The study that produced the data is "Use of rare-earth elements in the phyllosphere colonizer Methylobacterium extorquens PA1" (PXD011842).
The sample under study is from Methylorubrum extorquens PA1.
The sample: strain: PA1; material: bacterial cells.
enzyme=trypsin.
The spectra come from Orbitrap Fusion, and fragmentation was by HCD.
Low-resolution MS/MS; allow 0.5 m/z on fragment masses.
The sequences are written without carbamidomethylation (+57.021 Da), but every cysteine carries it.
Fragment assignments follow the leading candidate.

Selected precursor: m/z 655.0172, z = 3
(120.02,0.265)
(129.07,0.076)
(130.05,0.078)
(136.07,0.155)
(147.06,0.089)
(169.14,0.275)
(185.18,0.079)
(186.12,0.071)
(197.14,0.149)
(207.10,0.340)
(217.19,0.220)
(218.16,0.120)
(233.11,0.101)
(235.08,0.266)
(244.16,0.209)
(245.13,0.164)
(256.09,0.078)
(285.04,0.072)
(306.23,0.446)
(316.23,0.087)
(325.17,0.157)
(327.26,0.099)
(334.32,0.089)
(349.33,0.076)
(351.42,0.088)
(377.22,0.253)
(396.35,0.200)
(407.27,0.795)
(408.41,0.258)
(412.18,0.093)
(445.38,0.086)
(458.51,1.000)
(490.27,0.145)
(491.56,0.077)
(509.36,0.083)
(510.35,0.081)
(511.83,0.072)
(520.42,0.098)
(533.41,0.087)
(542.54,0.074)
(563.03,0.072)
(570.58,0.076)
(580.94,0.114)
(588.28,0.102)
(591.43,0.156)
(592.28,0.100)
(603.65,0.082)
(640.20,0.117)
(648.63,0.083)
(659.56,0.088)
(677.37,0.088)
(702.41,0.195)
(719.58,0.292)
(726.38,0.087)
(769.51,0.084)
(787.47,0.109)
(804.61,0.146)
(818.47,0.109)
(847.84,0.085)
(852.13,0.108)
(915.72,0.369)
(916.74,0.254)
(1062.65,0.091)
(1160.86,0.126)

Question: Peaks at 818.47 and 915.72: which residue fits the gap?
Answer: The spacing comes out at 97.25. That corresponds to proline (P), residue mass 97.05.

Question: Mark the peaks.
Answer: {"458.51": "y(8)(2+)", "407.27": "y(3)", "306.23": "b(3)", "915.72": "y(8)", "207.10": "a(2)", "719.58": "y(6)", "235.08": "b(2)", "120.02": "imm F", "408.41": "y(3) isotope", "916.74": "y(8) isotope", "377.22": "b(4)", "217.19": "b(2)-18", "591.43": "y(5)", "136.07": "imm Y", "804.61": "b(8)", "490.27": "b(5)", "787.47": "b(8)-17", "818.47": "y(7)", "520.42": "y(4)", "1062.65": "y(9)", "147.06": "y(1)", "533.41": "a(6)", "130.05": "y(1)-17", "349.33": "a(4)", "129.07": "y(1)-18"}

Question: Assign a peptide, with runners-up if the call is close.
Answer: AYAAIANEPFPVQAIPYK
Confidence in the match: 99%
Could also be: -

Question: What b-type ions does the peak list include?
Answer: b2, b3, b4, b5 and b8.

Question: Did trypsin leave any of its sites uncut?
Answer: It has none.

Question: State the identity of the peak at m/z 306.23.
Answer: The peak at m/z 306.23 is assigned to b(3), which represents the first 3 residues (AYA), charge 1+.

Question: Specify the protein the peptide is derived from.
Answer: L,D-transpeptidase (BK022_18195, A0A1S1P385), residues 125 to 142; the same sequence is also encoded elsewhere (other genes: 1).